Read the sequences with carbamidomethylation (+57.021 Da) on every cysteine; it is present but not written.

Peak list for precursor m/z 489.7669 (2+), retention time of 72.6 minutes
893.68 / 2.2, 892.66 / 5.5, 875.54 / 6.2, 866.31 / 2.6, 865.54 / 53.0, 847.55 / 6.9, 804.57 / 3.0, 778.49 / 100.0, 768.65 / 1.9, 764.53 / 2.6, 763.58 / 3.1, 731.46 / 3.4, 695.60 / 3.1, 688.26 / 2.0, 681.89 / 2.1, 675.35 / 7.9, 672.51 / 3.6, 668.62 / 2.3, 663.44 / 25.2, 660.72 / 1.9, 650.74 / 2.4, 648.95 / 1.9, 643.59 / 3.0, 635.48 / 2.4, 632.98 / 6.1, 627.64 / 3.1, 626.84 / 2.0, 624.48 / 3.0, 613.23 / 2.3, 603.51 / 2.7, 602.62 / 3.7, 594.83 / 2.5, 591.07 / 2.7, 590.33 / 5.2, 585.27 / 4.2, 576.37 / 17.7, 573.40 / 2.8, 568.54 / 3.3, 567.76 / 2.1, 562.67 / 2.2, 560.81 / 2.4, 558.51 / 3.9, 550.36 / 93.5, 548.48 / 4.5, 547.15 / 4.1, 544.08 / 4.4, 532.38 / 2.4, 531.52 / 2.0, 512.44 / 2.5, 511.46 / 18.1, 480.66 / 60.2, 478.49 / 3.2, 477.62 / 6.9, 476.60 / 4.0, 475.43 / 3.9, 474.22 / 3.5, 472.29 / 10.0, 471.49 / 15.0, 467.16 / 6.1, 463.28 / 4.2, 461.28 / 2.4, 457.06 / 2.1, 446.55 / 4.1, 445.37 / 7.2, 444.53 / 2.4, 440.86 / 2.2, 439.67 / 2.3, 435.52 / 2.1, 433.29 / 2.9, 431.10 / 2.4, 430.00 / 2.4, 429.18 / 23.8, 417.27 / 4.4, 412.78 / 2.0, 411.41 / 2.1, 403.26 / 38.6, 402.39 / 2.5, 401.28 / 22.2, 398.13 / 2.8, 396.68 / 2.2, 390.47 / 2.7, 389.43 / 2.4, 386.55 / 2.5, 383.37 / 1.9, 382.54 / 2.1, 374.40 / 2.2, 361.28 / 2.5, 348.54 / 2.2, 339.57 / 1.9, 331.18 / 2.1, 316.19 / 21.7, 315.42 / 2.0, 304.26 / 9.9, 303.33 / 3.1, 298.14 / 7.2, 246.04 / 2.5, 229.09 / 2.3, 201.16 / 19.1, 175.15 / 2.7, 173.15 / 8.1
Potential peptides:
#1 ISDLFVER	99%
Molecular formula: C44H71N11O14 | Precursor error: +1.1 ppm | Explained intensity: 63% | Cleavages seen: 7 of 7 | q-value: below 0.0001 | Protein match: Manganese transport regulator (feoA, A0A0H3K6K5) | Protein's organism: Staphylococcus aureus | Precursor neutral mass: 977.519 Da
Fragment matches: 173.15 a2; 175.15 y1; 201.16 b2; 304.26 y2; 316.19 b3; 401.28 a4; 403.26 y3; 429.18 b4; 430.00 b4 iso1; 480.66 parent-H2O++; 532.38 y4-H2O; 550.36 y4; 576.37 b5; 663.44 y5; 675.35 b6; 778.49 y6; 865.54 y7

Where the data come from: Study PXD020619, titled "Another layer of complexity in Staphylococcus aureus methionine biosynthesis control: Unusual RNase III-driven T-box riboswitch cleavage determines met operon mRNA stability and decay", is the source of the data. The sample material stems from Staphylococcus aureus subsp. aureus str. Newman. Proteins were cut into peptides with trypsin. Ion dissociation was performed by CID. The fragment scans are low resolution (about ±0.5 m/z).